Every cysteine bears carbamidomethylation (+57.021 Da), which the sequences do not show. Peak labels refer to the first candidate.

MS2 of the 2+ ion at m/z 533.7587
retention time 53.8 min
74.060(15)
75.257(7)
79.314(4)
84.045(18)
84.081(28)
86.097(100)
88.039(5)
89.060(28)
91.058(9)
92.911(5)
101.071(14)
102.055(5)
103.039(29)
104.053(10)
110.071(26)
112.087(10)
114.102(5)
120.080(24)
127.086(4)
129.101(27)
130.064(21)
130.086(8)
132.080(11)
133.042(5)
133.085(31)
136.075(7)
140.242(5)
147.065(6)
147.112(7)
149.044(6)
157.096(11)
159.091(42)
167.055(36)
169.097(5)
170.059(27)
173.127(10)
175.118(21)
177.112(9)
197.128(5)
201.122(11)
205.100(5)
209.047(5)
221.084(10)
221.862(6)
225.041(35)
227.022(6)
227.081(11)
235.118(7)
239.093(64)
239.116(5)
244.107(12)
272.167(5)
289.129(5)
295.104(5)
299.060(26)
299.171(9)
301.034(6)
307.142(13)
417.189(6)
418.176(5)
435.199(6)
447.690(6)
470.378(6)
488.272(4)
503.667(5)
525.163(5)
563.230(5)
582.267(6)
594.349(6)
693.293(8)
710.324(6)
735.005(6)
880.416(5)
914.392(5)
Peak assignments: 147.112 y1; 307.142 y2; 435.199 y3; 582.267 y4; 710.324 y5; 244.107 b2; 129.101 y1-H2O; 130.086 y1-NH3; 289.129 y2-H2O; 417.189 y3-H2O; 418.176 y3-NH3; 693.293 y5-NH3; 299.171 int GIQ; 84.045 immonium Q-NH3; 84.081 immonium K-NH3; 86.097 immonium L/I; 101.071 immonium Q; 120.080 immonium F; 133.042 immonium C(cam); 159.091 immonium W
Candidates:
1. WGIQFQCK, probability 99%
Mods: only the fixed ones; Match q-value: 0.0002; Protein match: Lipoprotein (NITMOv2_0150, A0A0K2G6N3); Neutral mass: 1065.503 Da; Residues whose order the peaks leave open: W1-G2

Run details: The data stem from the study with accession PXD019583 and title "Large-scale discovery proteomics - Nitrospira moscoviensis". organism=Nitrospira moscoviensis. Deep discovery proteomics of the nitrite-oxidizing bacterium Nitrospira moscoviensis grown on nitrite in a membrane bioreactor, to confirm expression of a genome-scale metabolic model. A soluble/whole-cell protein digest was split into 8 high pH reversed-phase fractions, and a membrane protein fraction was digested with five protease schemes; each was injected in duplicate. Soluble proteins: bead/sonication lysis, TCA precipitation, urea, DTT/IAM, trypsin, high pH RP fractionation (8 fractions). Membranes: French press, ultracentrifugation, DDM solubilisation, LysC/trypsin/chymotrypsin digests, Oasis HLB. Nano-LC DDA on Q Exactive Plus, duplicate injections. Experimental condition: run type: fraction series; strain: M-1; genome: NZ_CP011801.1; material: cells; medium: NOB mineral salts medium with nitrite; setting: membrane bioreactor, steady state; extract: soluble protein fraction, high pH reversed-phase fractionated; fraction: high pH fraction 6. Digestion was done with trypsin.